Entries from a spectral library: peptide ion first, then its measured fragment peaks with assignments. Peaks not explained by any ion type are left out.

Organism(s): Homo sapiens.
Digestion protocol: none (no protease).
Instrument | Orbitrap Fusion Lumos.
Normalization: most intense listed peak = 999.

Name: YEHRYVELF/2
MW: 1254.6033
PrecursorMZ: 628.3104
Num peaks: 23
110.072 12 immonium H
120.081 56 immonium F
136.076 57 immonium Y
166.087 87 y1
215.140 31 EL-CO internal
243.135 21 EL internal
265.119 45 a2
279.171 69 y2
293.114 28 b2
507.285 14 y4
586.276 28 b4
749.339 82 b5
820.413 121 a6
826.448 51 y6
848.408 200 b6
945.496 11 y7-H2O
949.455 95 a7
963.507 218 y7
977.450 999 b7
1062.540 103 a8
1090.534 378 b8
1092.550 25 y8
1255.615 325 p
How sure: very strong

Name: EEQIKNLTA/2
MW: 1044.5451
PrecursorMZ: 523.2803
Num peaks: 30
101.071 128 immonium Q
102.055 83 a1
173.092 172 y2-H2O
191.103 724 y2
200.140 94 NL-CO internal
215.140 112 LT internal
228.135 111 NL internal
231.098 398 a2
241.082 349 b2-H2O
258.109 80 EQ internal
259.093 211 b2
356.230 169 IKN internal
369.141 911 b3-H2O
387.152 377 b3
457.278 174 KNLT internal
482.226 262 b4-H2O
528.315 99 y5-H2O
546.326 683 y5
610.322 273 b5-H2O
659.411 482 y6
724.365 999 b6-H2O
742.376 364 b6
769.458 144 y7-H2O
770.444 192 y7-NH3
787.469 445 y7
827.464 242 a7
837.450 905 b7-H2O
855.460 434 b7
938.498 579 b8-H2O
956.507 191 b8
How sure: very strong

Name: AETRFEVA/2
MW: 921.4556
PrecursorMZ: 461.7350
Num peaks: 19
102.055 47 immonium E
120.081 27 immonium F
173.093 305 a2
189.124 67 y2
201.088 477 b2
458.237 47 b4
534.269 127 ETRF internal
577.312 34 a5
605.307 62 b5
621.338 22 y5
704.375 41 y6-H2O
706.355 189 a6
716.339 115 b6-H2O
722.386 331 y6
734.350 999 b6
805.423 167 a7
815.409 22 b7-H2O
833.418 194 b7
851.429 76 y7
How sure: very strong

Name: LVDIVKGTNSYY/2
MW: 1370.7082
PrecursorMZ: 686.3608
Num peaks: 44
136.076 672 immonium Y
182.082 250 y1
185.165 593 a2
201.124 39 DI-CO internal
213.161 281 b2
223.109 47 SY-CO internal
228.171 19 VK internal
229.119 28 DI internal
251.103 32 SY internal
328.188 391 b3
345.146 153 y2
360.153 19 GTNS internal
413.277 106 a4
427.257 40 VDIV internal
441.272 154 b4
512.346 28 a5
540.341 87 b5
587.317 65 b11-NH3²⁺
668.437 10 b6
704.291 13 y6
725.458 18 b7
808.497 11 b8-H2O
814.376 15 y7-H2O
826.506 45 b8
832.387 282 y7
913.447 18 y8-H2O
914.431 21 y8-NH3
922.539 16 b9-H2O
931.455 306 y8
940.549 105 b9
999.587 11 a10
1009.571 344 b10-H2O
1026.529 10 y9-H2O
1027.520 11 y9-NH3
1027.581 435 b10
1044.539 146 y9
1141.555 52 y10-H2O
1142.545 97 y10-NH3
1159.566 999 y10
1162.650 65 a11
1172.633 27 b11-H2O
1173.626 47 b11-NH3
1190.645 101 b11
1258.635 85 y11
How sure: very strong

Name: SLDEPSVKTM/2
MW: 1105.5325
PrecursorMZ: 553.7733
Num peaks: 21
102.055 35 immonium E
150.059 47 y1
173.129 595 a2
201.124 249 b2
251.107 59 y2
266.151 38 PSV-H2O internal
284.161 49 PSV internal
316.151 273 b3
379.202 195 y3
412.257 121 PSVK internal
417.199 40 a4
445.194 106 b4
478.271 34 y4
513.305 90 PSVKT internal
644.345 36 y6-H2O
662.357 999 y6
773.389 45 y7-H2O
791.400 111 y7
888.416 55 y8-H2O
906.427 549 y8
957.492 49 b9
How sure: very strong